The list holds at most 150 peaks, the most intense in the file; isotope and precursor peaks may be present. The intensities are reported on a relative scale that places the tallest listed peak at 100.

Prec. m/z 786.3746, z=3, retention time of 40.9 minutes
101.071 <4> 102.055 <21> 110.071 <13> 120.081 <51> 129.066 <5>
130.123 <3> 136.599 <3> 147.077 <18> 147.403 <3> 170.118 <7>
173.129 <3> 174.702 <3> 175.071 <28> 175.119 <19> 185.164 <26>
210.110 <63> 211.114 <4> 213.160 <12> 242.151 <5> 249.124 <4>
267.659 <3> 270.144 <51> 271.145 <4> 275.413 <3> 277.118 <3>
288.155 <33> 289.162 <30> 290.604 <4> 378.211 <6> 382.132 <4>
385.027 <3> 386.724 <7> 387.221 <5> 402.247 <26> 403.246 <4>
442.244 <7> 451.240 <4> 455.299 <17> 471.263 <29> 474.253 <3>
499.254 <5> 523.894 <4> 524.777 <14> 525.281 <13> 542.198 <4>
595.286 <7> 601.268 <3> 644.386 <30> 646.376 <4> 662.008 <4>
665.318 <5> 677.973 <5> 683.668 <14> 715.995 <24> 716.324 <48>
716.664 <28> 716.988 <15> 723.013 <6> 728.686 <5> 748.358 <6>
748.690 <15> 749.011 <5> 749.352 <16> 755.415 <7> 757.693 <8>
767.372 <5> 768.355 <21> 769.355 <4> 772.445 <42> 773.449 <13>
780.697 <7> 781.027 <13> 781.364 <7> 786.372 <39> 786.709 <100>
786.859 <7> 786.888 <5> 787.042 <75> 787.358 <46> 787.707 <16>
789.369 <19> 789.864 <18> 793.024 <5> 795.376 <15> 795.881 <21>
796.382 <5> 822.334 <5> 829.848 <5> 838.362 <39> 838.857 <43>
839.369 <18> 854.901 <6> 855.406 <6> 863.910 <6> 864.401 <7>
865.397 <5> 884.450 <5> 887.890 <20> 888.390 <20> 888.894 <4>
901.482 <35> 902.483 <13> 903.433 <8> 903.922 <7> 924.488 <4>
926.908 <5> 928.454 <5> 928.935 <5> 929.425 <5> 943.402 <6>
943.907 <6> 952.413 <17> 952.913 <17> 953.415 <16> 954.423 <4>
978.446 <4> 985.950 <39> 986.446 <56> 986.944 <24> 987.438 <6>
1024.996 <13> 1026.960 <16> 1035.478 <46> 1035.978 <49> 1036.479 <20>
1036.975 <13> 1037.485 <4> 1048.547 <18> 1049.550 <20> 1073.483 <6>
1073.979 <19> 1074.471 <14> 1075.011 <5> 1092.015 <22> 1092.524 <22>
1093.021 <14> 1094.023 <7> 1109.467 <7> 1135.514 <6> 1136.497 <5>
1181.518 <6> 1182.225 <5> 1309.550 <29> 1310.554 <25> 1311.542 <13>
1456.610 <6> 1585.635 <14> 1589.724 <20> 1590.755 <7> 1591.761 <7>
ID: SSLVDEHPEDAEFEQ[Deamidated]KINRL
Confidence: 85%
PTMs: deamidation on Q15 | Calculated monoisotopic mass: 2356.1183 Da | Error: -6.9 ppm | Organism: Homo sapiens | Neutral mass: 2356.102 Da | Order not fixed by the main ion series: P8-D10, A11-E12, Q15-I17, R19-L20
What each peak is:
immonium E 102.055
immonium H 110.071
immonium F 120.081
a2 147.077
b2 175.071
b3-H2O 270.144
b3-H2O 13C 271.145
b3 288.155
int(DEH) 382.132
y3 402.247
y7-H2O++ 442.244
b7 768.355
b7 13C 769.355
prec-NH3+++ 780.697
prec-NH3+++ 13C 781.027
prec-NH3+++ 13C2 781.364
y13++ 795.376
y13++ 13C 795.881
y13++ 13C2 796.382
y14-H2O++ 854.901
y14-H2O++ 13C 855.406
y14++ 863.910
y15++ 928.454
b17++ 978.446
y16++ 985.950
y16++ 13C 986.446
y16++ 13C2 986.944
y16++ 13C3 987.438
b18-NH3++ 1026.960
b18++ 1035.478
b18++ 13C 1035.978
b18++ 13C2 1036.479
b18++ 13C3 1036.975
y18++ 1092.015
y18++ 13C 1092.524
y18++ 13C2 1093.021
b10 1109.467
b12 1309.550
b12 13C 1310.554
b13 1456.610
b14 1585.635

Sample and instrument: Sample source (organism): Homo sapiens. Experimental condition: strain: Jurkat; extract: K-GG peptide immunoprecipitation; method: SILAC triple labelling (light/medium/heavy), basic reversed-phase fractionation; fraction: basic reversed-phase fraction 8. Fragmentation technique: HCD.